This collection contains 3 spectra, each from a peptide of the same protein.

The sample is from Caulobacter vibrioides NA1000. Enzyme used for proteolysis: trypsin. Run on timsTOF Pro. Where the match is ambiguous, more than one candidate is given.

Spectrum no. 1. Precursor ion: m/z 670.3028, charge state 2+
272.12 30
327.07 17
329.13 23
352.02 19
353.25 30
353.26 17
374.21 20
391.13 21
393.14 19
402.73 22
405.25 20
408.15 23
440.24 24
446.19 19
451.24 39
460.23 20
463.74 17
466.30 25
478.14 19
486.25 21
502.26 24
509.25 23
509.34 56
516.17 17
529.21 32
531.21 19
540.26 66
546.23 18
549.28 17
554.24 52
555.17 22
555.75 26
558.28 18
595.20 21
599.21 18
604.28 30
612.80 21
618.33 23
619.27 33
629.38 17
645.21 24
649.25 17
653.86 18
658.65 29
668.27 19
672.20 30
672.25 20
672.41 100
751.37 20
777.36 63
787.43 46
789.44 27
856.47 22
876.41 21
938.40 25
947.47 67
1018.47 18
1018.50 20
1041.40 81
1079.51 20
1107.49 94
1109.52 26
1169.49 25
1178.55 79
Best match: AVKPIYDC[Carbamidomethyl]C[Carbamidomethyl]VD
Match confidence: 0.99
Peak annotations:
  374.21 internal-PIY
  393.14 y3+
  509.34 b5+
  554.24 b9++
  672.41 b6+
  787.43 b7+
  947.47 b8+
  1041.40 y8+
  1107.49 b9+
  1169.49 y9+

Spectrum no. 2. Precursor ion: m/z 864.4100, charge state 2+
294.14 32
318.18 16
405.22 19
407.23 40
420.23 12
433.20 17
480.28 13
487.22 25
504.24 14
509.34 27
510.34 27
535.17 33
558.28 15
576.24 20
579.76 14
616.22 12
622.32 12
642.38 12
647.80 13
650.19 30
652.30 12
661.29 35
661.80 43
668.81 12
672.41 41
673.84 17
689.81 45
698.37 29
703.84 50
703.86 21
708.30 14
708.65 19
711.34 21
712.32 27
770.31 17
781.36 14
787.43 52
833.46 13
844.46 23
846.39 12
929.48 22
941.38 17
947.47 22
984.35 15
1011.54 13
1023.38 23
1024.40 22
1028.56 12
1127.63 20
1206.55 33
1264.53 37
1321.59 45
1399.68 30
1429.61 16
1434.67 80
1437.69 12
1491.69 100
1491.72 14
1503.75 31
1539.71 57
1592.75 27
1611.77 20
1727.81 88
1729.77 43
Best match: AVKPIYDC[Carbamidomethyl]C[Carbamidomethyl]VDLGFA
Match confidence: 0.99
Peak annotations:
  294.14 y3+
  318.18 internal-LGF
  407.23 y4+
  504.24 y5-H2O+
  509.34 b5+
  652.30 b11-H2O++
  661.29 b11++
  661.80 b11++ 13C
  672.41 b6+
  781.36 y7+
  787.43 b7+
  941.38 y8+
  947.47 b8+
  1206.55 b10+
  1321.59 b11+
  1429.61 y12+
  1434.67 b12+
  1491.69 b13+
  1539.71 y13-H2O+
  1727.81 p+

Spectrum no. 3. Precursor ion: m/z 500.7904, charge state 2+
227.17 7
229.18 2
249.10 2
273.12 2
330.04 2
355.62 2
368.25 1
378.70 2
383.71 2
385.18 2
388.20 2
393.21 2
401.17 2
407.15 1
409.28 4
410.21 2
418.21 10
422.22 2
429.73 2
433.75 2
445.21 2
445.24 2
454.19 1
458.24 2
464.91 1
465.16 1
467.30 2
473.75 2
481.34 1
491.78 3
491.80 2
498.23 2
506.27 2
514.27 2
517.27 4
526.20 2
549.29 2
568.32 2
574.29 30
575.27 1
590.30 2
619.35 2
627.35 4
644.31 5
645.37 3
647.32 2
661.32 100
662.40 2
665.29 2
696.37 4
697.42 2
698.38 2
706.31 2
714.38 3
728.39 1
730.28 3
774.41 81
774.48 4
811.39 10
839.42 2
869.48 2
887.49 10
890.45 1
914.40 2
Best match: LLISGVNRE
Match confidence: 0.99
Peak annotations:
  227.17 b2+
  378.70 y7-H2O++
  401.17 y3-NH3+
  409.28 b4-H2O+
  418.21 y3+
  517.27 y4+
  574.29 y5+
  661.32 y6+
  697.42 b7+
  774.41 y7+
  869.48 y8-H2O+
  887.49 y8+

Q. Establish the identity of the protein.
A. YdcF-like family protein (CCNA_02301, A0A0H3C9H1).

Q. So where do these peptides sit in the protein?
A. LLISGVNRE (66-74), AVKPIYDCCVD (86-96), AVKPIYDCCVDLGFA (86-100).

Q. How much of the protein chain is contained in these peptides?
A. Sequence coverage: 24/205 residues, 12%.